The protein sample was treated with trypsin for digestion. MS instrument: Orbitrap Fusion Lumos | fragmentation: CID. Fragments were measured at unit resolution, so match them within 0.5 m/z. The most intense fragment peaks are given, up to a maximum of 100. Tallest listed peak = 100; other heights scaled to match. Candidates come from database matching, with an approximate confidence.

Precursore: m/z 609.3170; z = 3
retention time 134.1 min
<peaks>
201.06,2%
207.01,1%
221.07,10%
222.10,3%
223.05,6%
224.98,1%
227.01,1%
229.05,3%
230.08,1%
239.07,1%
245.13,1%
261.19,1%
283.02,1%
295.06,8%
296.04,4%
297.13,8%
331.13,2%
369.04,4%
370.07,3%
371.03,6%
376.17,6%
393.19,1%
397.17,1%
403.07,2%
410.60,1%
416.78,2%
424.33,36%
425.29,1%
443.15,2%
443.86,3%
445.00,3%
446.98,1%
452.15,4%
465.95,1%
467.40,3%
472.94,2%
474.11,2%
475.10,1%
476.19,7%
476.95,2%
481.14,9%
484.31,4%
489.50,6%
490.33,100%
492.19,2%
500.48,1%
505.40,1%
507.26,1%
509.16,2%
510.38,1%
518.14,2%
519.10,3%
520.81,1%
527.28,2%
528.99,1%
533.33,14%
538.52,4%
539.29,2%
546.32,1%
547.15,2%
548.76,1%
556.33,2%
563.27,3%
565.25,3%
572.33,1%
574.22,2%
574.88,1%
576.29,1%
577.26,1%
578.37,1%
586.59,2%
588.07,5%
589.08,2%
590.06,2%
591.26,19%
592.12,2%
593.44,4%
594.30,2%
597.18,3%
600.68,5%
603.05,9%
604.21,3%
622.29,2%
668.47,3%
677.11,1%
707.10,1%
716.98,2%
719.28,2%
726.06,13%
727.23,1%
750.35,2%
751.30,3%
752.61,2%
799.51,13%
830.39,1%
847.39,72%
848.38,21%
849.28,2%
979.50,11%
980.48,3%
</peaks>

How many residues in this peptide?
13 residues long.

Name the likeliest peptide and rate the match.
DLFDMK[TMT6plex]PFEDALR
Confidence in the match: 0.99

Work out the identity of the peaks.
mz,ion
201.06,a2
229.05,b2
376.17,b3
424.33,y7^2
481.14,b6-H2O^2
490.33,b6^2
533.33,y11^3
603.05,y8^2 or y5
726.06,y10^2
799.51,y11^2
847.39,y7
848.38,y7 iso1
979.50,b6
980.48,b6 iso1